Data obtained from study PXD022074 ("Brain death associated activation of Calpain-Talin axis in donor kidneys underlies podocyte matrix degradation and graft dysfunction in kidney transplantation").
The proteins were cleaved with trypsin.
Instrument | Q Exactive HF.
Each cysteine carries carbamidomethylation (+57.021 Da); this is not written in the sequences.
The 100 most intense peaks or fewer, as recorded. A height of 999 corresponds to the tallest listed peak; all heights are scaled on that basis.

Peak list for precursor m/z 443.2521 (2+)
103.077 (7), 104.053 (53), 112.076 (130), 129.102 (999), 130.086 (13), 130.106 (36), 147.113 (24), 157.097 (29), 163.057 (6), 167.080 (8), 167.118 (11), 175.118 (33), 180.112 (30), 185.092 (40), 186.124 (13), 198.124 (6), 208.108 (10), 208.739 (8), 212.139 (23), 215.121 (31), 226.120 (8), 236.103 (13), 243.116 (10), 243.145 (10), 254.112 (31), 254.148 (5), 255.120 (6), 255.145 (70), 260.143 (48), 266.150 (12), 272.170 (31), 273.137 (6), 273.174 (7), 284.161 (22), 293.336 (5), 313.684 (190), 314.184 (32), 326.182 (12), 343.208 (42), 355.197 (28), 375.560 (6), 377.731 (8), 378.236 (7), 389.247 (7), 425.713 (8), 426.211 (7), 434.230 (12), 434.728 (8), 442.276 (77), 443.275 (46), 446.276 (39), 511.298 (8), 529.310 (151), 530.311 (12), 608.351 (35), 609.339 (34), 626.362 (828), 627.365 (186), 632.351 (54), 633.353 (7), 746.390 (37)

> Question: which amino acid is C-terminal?
That is arginine (R).

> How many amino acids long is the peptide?
Peptide length = 8 residues.

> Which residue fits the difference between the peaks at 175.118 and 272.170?
A difference of 97.052 is observed; it matches proline (P), residue mass 97.053.

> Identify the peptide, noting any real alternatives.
{"MKPSVAPR": 0.99}

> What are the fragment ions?
104.053 = immonium M, 157.097 = PS-CO internal, 167.080 = PS-H2O internal, 175.118 = y1, 185.092 = PS internal, 243.116 = b2-NH3, 255.145 = y2-NH3, 260.143 = b2, 266.150 = PSV-H2O internal, 272.170 = y2, 273.174 = y2 isotope, 284.161 = PSV internal, 313.684 = y6^2, 314.184 = y6^2 isotope, 326.182 = y3-NH3, 343.208 = y3, 355.197 = PSVA internal, 377.731 = y7^2, 378.236 = y7^2 isotope, 511.298 = y5-H2O, 529.310 = y5, 530.311 = y5 isotope, 608.351 = y6-H2O, 609.339 = y6-NH3, 626.362 = y6, 627.365 = y6 isotope

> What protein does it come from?
NADH dehydrogenase [ubiquinone] 1 alpha subcomplex assembly factor 4 (NDUFAF4, Q9P032), residues 25 to 32.

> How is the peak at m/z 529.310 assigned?
That peak, m/z 529.310, is y5: the last 5 residues (SVAPR), charge 1+.

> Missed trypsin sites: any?
The peptide contains none.